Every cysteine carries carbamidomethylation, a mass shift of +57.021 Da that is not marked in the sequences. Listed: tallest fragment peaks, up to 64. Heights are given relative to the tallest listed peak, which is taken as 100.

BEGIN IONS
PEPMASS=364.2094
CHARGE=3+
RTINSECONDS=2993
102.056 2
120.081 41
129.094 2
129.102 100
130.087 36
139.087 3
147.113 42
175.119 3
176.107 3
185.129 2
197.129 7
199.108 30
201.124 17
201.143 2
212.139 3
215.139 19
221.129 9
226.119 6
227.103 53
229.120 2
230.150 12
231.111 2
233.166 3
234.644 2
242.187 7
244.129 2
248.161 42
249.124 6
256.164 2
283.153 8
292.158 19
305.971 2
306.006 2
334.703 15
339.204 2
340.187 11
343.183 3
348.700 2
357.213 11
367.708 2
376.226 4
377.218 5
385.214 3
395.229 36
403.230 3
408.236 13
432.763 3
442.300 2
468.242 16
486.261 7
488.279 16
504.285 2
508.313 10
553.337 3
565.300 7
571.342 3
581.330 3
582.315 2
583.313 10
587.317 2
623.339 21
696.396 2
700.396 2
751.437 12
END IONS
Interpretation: PEIKDIFTK (very high)
Mods: none
Elemental formula: C51H83N11O15
Mass error: -0.6 ppm
Share of listed intensity explained: 81%
Protein match: Formate acetyltransferase (plfB, Q189V5)
Organism: Clostridioides difficile
Neutral mass: 1089.606 Da
Cleavage: one end was not made by the enzyme
Peak identities: immonium E = 102.056, immonium F = 120.081, y1-H2O = 129.102, y1-NH3 = 130.087, y1 = 147.113, a2 = 199.108, DI-CO internal = 201.124, FT-CO internal = 221.129, b2 = 227.103, DI internal = 229.120, y2-H2O = 230.150, FT-H2O internal = 231.111, b4++ = 234.644, IK internal = 242.187, KD internal = 244.129, y2 = 248.161, FT internal = 249.124, b5-H2O++ = 283.153, b5++ = 292.158, b3 = 340.187, b6++ = 348.700, IKD internal = 357.213, y6-NH3++ = 367.708, y6++ = 376.226, y3-H2O = 377.218, y3 = 395.229, y7++ = 432.763, y8-H2O++ = 488.279, KDIF internal = 504.285, y4 = 508.313, b5-H2O = 565.300, b5 = 583.313, y5 = 623.339, b6 = 696.396, y6 = 751.437

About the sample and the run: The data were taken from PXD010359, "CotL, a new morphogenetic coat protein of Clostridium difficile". The sample under study is from Clostridioides difficile 630. Recorded for this sample: strain: 630; material: spores; extract: total spore proteins, urea 8 M. The proteins had been digested by trypsin. Tandem mass spectra were obtained on Q Exactive HF by means of HCD fragmentation.